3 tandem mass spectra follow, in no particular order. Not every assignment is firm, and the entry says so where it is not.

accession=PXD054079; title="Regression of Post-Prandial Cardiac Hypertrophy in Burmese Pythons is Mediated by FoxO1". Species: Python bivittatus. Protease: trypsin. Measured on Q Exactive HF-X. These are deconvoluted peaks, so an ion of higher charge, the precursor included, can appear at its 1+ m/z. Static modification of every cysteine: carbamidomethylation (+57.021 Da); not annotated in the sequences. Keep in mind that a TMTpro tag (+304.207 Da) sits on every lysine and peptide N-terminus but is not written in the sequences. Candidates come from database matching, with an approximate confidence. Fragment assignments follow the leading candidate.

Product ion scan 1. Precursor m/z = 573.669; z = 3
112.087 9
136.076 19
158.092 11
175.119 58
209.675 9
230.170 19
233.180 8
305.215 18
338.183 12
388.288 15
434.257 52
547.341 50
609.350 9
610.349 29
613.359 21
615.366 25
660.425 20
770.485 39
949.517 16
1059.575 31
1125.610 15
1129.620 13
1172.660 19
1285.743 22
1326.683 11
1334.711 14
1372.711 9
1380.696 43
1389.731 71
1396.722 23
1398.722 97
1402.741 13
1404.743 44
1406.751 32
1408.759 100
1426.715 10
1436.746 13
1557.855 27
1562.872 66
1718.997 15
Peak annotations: 112.087 is imm. R-NH3 | 136.076 is imm. Y | 158.092 is y1-NH3+ | 175.119 is y1+ | 305.215 is cleaved tag | 338.183 is y2+ | 434.257 is b1+ | 547.341 is b2+ | 660.425 is b3+ | 770.485 is y3+ | 949.517 is b6+ | 1059.575 is y6+ | 1172.660 is y7+ | 1285.743 is y8+ | 1718.997 is p+
Best hit: ELISSDKYR - near certain, 99%
Monoisotopic mass: 1717.9860 Da; Backbone bonds with an ion: 6 of 8; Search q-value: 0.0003

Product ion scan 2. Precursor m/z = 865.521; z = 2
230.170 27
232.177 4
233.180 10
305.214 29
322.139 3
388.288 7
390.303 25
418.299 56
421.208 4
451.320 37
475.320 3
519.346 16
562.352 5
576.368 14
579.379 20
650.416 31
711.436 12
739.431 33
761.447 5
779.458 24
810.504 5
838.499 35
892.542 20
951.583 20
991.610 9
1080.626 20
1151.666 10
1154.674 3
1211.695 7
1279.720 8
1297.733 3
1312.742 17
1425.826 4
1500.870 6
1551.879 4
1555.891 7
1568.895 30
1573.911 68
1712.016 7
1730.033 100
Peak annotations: 305.214 is cleaved tag | 322.139 is internal TGY | 390.303 is a1+ | 418.299 is b1+ | 421.208 is internal TGYV | 451.320 is y1+ | 519.346 is b2+ | 562.352 is y2-NH3+ | 576.368 is b3+ | 579.379 is y2+ | 650.416 is y3+ | 711.436 is a4+ | 739.431 is b4+ | 761.447 is y4-H2O+ | 779.458 is y4+ | 810.504 is a5+ | 838.499 is b5+ | 892.542 is y5+ | 951.583 is b6+ | 991.610 is y6+ | 1080.626 is b7+ | 1151.666 is b8+ | 1154.674 is y7+ | 1211.695 is y8+ | 1279.720 is b9+ | 1312.742 is y9+ | 1730.033 is p+
Best hit: ITGYVIEAQK - near certain, 99%
Monoisotopic mass: 1729.0271 Da; Backbone bonds with an ion: 9 of 9; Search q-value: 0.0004

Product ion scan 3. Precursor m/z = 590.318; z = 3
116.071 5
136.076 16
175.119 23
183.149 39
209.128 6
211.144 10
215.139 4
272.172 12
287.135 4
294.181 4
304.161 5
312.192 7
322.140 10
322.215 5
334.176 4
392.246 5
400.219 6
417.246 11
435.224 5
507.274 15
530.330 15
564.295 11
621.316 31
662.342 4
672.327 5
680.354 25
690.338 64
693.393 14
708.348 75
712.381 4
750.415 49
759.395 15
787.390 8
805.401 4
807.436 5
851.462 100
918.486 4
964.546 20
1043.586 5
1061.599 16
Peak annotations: 136.076 is imm. Y | 175.119 is y1+ | 183.149 is internal PI-CO | 209.128 is y3++ | 211.144 is internal PI | 215.139 is internal IT | 287.135 is y2-NH3+ | 294.181 is internal PIT-H2O | 304.161 is y2+ | 312.192 is internal PIT | 322.140 is internal TGY | 334.176 is internal GYI | 392.246 is b1+ | 400.219 is y3-NH3+ | 417.246 is y3+ | 435.224 is internal ITGY | 507.274 is b2+ | 530.330 is y4+ | 564.295 is b3+ | 621.316 is b4+ | 680.354 is y13-H2O++ | 690.338 is b5-H2O+ | 693.393 is y5+ | 708.348 is b5+ | 750.415 is y6+ | 787.390 is b6-H2O+ | 805.401 is b6+ | 851.462 is y7+ | 918.486 is b7+ | 964.546 is y8+ | 1043.586 is y9-H2O+ | 1061.599 is y9+
Best hit: SDGGSPITGYILER - toss-up, 50%; alternatively SDGGSPITGYLIER - toss-up, 50%
These differ only by I and L, which have the same mass.